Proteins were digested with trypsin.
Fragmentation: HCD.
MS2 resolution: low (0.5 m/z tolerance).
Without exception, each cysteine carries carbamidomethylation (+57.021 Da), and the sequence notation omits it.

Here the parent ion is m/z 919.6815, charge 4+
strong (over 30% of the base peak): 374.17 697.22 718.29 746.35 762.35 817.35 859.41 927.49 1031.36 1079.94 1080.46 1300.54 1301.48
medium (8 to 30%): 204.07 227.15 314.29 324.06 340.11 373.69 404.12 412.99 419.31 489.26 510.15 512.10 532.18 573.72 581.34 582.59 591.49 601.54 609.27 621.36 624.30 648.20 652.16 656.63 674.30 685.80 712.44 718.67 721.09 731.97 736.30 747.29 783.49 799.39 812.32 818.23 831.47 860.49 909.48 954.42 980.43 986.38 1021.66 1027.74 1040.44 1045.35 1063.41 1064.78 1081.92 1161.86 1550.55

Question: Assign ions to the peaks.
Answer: y2 +GK 204.07, y4 +SQ 419.31, y6 +YD 697.22, y7 +D 812.32, y8 +D 927.49, y9 +L 1040.44, y11 +PY 1300.54, y13 +HL 1550.55, y17^2 1031.36, y18^2 +P 1080.46, y19^2 +Y 1161.86, b6 718.29, b7 +V 817.35, b8 +Y 980.43, b7-18 799.39, b18^2 or b9-18 1063.41, b7 13C 818.23

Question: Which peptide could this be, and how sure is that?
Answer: APLECFVYTTATYPPEWVHLPYLDDYDSQGK
Confidence: firm